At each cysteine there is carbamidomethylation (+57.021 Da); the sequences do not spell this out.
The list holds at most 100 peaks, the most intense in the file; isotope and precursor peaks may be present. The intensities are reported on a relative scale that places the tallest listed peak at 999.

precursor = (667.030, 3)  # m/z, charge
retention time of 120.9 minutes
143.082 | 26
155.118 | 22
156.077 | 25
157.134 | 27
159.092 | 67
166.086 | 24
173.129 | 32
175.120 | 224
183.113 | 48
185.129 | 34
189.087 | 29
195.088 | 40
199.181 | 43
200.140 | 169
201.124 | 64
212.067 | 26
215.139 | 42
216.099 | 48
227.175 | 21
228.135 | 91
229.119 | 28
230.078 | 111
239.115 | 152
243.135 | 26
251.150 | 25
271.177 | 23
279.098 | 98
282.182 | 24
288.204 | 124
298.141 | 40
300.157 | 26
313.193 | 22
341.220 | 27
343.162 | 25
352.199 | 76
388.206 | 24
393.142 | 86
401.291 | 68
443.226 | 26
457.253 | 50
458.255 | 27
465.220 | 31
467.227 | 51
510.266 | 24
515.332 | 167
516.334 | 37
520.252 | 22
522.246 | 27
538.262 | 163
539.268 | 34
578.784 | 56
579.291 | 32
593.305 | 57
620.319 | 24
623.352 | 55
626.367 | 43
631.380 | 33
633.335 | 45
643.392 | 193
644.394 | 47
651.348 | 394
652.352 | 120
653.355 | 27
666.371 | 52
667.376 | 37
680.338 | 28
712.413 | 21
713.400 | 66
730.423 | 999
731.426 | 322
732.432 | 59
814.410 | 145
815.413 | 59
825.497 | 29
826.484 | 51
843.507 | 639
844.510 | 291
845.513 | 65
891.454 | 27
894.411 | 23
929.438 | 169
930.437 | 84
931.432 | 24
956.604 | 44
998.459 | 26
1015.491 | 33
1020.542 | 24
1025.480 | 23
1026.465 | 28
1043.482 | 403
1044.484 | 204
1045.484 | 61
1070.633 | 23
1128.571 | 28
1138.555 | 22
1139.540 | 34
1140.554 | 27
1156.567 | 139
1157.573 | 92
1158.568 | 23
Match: THLDALYDNLLSQNLLR
Conf.: 99%
PTMs: none; Molecular formula: C88H143N25O28; Calculated monoisotopic mass: 1998.0534 Da; Matched intensity: 89%; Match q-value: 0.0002; Taxon: Nematostella vectensis; Observed mass: 1998.068 Da
Peak identities: AL-CO internal (157.134); LS-CO internal (173.129); y1 (175.120); LS-H2O internal (183.113); AL internal (185.129); LL-CO internal (199.181); NL-CO internal (200.140); LS internal (201.124); SQ internal (216.099); LL internal (227.175); NL internal (228.135); LD internal (229.119); DN internal (230.078); b2 (239.115); HL internal (251.150); y2-NH3 (271.177); YD internal (279.098); y2 (288.204); LDA internal (300.157); NLL internal (341.220); DNL internal (343.162); b3 (352.199); YDN internal (393.142); y3 (401.291); LSQN internal (443.226); b8²⁺ (465.220); b4 (467.227); a5 (510.266); y4 (515.332); y4 13C (516.334); b5-H2O (520.252); b9²⁺ (522.246); b5 (538.262); b5 13C (539.268); b10²⁺ (578.784); b10²⁺ 13C (579.291); a6 (623.352); y5-NH3 (626.367); b6-H2O (633.335); y5 (643.392); y5 13C (644.394); b6 (651.348); b6 13C (652.352); b6 13C2 (653.355); y6-H2O (712.413); y6-NH3 (713.400); y6 (730.423); y6 13C (731.426); y6 13C2 (732.432); b7 (814.410); b7 13C (815.413); y7-H2O (825.497); y7-NH3 (826.484); y7 (843.507); y7 13C (844.510); y7 13C2 (845.513); b8 (929.438); b8 13C (930.437); a9 (1015.491); b9-H2O (1025.480); b9-NH3 (1026.465); b9 (1043.482); b9 13C (1044.484); b9 13C2 (1045.484); y9 (1070.633); a10 (1128.571); b10-H2O (1138.555); b10-NH3 (1139.540); b10 (1156.567); b10 13C (1157.573); b10 13C2 (1158.568)

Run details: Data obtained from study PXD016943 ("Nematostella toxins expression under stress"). Sample species: Nematostella vectensis. Experimental condition: material: whole polyps (3 females pooled); strain: North Carolina population; treatment: control (20 °C, normal conditions). Protease used: trypsin. Recorded with HCD fragmentation (instrument: Q Exactive).